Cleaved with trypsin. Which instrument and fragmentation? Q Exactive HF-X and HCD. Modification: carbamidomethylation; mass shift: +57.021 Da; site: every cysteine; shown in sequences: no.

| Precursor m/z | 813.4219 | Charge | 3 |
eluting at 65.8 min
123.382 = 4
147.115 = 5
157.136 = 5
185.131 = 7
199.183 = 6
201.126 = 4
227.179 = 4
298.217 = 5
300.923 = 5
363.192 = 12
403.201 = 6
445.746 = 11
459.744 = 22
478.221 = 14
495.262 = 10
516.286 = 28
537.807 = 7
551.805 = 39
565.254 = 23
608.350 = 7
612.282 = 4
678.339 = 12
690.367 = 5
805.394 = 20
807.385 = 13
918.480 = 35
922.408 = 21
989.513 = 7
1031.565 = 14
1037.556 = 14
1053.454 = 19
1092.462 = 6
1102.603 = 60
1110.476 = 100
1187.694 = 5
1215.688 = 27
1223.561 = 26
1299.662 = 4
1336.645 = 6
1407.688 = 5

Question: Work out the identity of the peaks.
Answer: y1 at 147.115; internal IA-28 at 157.136; internal IA at 185.131; internal II-28 at 199.183; internal LS at 201.126; internal II at 227.179; internal IIA at 298.217; y3 at 363.192; b6^2+ at 403.201; b7^2+ at 459.744; y4 at 478.221; b8^2+ at 516.286; b9^2+ at 551.805; y5 at 565.254; b10^2+ at 608.350; y11^2+ at 612.282; y6 at 678.339; b5 at 690.367; b6 at 805.394; y7 at 807.385; b7 at 918.480; y8 at 922.408; b8 at 1031.565; y9 at 1053.454; y10-18 at 1092.462; b9 at 1102.603; y10 at 1110.476; a10 at 1187.694; b10 at 1215.688; y11 at 1223.561; y12 at 1336.645; y13 at 1407.688

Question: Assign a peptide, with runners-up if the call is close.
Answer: YRELQDIIAILGMDELSDSEK (confidence 99%)

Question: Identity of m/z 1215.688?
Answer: The peak at m/z 1215.688 comes from b10, that is, the first 10 residues (YRELQDIIAI), charge 1+.

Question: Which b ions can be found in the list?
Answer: b5, b6, b7, b8, b9 and b10.

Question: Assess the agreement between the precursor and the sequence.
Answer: The expected m/z is 813.4088, making the error +16.1 ppm.

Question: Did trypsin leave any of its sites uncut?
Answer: The number of missed sites is 1: after R2.